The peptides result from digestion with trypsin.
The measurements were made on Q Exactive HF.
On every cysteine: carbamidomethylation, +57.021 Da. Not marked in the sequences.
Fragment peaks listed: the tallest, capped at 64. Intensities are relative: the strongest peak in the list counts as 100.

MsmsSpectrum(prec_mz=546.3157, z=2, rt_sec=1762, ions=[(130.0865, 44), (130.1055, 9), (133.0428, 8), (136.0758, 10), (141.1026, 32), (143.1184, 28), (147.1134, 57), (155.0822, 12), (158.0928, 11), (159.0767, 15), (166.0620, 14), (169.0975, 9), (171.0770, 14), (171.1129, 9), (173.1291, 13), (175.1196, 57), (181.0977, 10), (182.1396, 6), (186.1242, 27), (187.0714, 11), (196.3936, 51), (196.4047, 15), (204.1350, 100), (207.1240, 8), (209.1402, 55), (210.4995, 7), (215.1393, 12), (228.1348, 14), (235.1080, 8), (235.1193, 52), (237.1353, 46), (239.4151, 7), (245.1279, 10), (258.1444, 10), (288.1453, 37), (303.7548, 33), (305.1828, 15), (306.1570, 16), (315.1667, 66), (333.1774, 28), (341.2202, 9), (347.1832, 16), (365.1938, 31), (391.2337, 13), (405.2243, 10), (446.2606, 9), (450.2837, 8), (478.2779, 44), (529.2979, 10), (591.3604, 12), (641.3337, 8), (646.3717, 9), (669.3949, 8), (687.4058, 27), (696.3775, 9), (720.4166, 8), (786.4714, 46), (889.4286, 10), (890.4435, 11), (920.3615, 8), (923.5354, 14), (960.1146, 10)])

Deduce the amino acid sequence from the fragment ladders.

The 2+ precursor ion, m/z 546.3157, has neutral mass 1090.617 Da.

y series, reading in from the C-terminus, initial value water plus a proton (19.018):
y1 147.1134: +128.0956 = K
y2 204.1350: +57.0216 = G
y3 333.1774: +129.0424 = E
y4 446.2606: +113.0832 = L/I
y6 687.4058: +241.1452 = possibly L/I + Q
y7 786.4714: +99.0656 = V
y8 923.5354: +137.0640 = H
End of the y ladder to MH+: 168.09 = possibly A + P

The b series is read from the N-terminus and starts from a proton (1.007):
b2 169.0975: +168.0902 = possibly A + P
b3 306.1570: +137.0595 = H
b4 405.2243: +99.0673 = V
b6 646.3717: +241.1474 = possibly L/I + Q

Putting the steps together: (168.0902 Da)HV(241.1474 Da)LEGK. This is not a full sequence. Any L could be I.

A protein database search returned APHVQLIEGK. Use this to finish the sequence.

- AP: calculated 168.090, observed 168.0902
- QL: calculated 241.143, observed 241.1474
The peptide's calculated mass is 1090.613 Da.

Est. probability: 99%
Interpreted peaks: y1-NH3 (130.0865), a2 (141.1026), y1 (147.1134), b2 (169.0975), y2-H2O (186.1242), y2 (204.1350), b5-H2O^2+ (258.1444), b3-H2O (288.1453), b3 (306.1570), y3-H2O (315.1667), y3 (333.1774), internal VQL (341.2202), internal HVQ (365.1938), b4 (405.2243), y4 (446.2606), internal HVQL (478.2779), b6 (646.3717), y6-H2O (669.3949), y6 (687.4058), y7 (786.4714), y8 (923.5354)